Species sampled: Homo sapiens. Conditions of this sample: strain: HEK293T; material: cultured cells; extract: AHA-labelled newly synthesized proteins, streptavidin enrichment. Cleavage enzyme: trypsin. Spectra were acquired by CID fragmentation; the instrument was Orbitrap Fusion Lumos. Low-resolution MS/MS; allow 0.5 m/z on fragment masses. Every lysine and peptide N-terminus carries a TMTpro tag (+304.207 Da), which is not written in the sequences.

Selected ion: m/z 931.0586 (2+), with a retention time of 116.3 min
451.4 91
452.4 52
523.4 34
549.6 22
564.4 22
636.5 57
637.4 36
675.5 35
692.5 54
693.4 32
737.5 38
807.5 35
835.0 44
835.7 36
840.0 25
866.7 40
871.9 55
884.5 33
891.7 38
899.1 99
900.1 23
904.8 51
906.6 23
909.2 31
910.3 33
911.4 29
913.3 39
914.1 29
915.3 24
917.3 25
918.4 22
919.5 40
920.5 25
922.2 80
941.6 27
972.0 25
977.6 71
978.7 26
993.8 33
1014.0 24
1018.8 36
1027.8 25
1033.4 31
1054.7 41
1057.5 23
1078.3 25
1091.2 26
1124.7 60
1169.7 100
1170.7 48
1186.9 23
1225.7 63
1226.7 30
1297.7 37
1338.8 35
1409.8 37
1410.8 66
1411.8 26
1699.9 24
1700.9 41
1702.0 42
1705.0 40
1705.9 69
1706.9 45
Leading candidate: FALTFGLDQLK [70%]; FALTFGLDQIK [30%]
Fragment matches, assuming the first: y1 at 451.4 | b2 at 523.4 | y2 at 564.4 | b3 at 636.5 | y3 at 692.5 | b4 at 737.5 | y4 at 807.5 | b5 at 884.5 | precursor-H2O++ at 922.2 | b6 at 941.6 | y6 at 977.6 | y6 isotope at 978.7 | b7 at 1054.7 | y7 at 1124.7 | b8 at 1169.7 | b8 isotope at 1170.7 | y8 at 1225.7 | y8 isotope at 1226.7 | b9 at 1297.7 | y9 at 1338.8 | y10 at 1409.8 | b10 at 1410.8 | b10 isotope at 1411.8